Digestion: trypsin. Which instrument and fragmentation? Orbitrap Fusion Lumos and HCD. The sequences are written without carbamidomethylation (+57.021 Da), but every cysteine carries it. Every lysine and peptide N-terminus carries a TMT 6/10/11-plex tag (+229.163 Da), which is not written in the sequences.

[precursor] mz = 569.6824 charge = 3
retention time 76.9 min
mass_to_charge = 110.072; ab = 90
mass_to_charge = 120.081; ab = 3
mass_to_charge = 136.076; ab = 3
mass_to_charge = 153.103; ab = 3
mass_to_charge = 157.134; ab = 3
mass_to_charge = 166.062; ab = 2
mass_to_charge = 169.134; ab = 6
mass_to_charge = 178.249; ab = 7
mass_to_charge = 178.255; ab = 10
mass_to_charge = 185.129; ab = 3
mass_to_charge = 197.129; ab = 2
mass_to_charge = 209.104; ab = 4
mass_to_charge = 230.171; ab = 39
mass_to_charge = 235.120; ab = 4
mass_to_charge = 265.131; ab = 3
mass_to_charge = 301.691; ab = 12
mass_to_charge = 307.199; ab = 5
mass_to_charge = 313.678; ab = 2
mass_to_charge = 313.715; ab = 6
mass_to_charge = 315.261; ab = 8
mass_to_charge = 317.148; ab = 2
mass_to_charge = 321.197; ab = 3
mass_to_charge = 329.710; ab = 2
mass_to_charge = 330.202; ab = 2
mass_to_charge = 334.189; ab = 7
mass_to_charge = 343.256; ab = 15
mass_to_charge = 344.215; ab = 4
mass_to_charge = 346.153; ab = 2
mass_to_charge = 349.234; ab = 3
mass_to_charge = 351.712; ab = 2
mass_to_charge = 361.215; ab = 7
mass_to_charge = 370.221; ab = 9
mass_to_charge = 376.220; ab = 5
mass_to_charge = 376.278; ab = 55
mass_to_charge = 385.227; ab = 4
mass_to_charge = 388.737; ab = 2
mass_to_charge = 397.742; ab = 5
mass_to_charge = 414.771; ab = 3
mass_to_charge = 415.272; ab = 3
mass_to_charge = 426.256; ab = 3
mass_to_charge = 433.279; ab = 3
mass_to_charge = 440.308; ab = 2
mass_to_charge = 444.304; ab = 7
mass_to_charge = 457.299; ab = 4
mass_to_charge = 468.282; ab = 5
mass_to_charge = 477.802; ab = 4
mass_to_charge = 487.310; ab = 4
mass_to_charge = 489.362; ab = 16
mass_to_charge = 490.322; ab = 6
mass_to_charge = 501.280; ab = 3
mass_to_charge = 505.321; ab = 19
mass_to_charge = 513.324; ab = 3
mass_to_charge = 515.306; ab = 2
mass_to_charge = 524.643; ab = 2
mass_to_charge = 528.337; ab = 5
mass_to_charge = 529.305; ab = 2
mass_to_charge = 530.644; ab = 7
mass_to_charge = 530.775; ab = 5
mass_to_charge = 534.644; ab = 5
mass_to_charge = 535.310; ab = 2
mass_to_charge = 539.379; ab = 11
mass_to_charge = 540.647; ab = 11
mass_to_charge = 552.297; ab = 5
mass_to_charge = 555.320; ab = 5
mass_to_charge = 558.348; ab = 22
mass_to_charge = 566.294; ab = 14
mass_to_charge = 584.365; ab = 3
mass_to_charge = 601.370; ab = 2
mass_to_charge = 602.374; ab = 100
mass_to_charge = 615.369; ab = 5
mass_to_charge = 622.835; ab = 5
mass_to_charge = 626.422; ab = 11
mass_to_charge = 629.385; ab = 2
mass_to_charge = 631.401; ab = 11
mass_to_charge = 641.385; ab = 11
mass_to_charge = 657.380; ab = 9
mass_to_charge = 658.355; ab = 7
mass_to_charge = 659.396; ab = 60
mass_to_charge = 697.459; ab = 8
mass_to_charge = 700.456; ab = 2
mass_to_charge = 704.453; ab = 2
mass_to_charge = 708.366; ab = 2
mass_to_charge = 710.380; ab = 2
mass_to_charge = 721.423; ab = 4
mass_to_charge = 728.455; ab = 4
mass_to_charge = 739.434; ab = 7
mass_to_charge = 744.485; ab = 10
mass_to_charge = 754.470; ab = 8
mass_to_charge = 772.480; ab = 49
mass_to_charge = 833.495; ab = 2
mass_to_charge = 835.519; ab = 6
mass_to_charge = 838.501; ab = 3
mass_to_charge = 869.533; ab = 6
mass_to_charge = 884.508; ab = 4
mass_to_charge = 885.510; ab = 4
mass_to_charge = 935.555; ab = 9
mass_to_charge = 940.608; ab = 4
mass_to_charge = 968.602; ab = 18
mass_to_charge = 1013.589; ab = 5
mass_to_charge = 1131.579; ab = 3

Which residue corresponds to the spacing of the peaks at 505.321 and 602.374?
The spacing comes out at 97.053. That corresponds to proline (P), residue mass 97.053.

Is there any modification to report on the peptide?
No, nothing to report.

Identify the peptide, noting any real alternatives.
ITNTIPVHPEK (almost certain, 99%)

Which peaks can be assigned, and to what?
602.374 [y3], 110.072 [immonium H], 659.396 [b4], 376.278 [y1], 772.480 [b5], 230.171 [whole tag], 558.348 [b3], 505.321 [y2], 968.602 [b7], 343.256 [b1], 301.691 [y3²⁺], 641.385 [b4-H2O], 631.401 [a4], 744.485 [a5], 370.221 [y4²⁺], 657.380 [b10-H2O²⁺], 935.555 [y6], 315.261 [a1], 754.470 [b5-H2O], 444.304 [b2], 361.215 [y4-H2O²⁺], 739.434 [y4], 334.189 [internal PVH], 169.134 [internal PV-CO], 869.533 [b6], 468.282 [y6²⁺], 487.310 [y2-H2O], 940.608 [a7], 235.120 [internal HP], 721.423 [y4-H2O], 584.365 [y3-H2O], 838.501 [y5], 197.129 [internal PV], 317.148 [internal TNT]

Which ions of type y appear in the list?
y1, y2, y3, y4, y5 and y6.

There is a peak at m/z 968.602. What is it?
At m/z 968.602 the ion is b7, which denotes the first 7 residues (ITNTIPV), charge 1+.

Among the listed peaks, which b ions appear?
b1, b2, b3, b4, b5, b6 and b7.

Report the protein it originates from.
Ribose-phosphate pyrophosphokinase (prs, B8FY56), residues 271 to 281.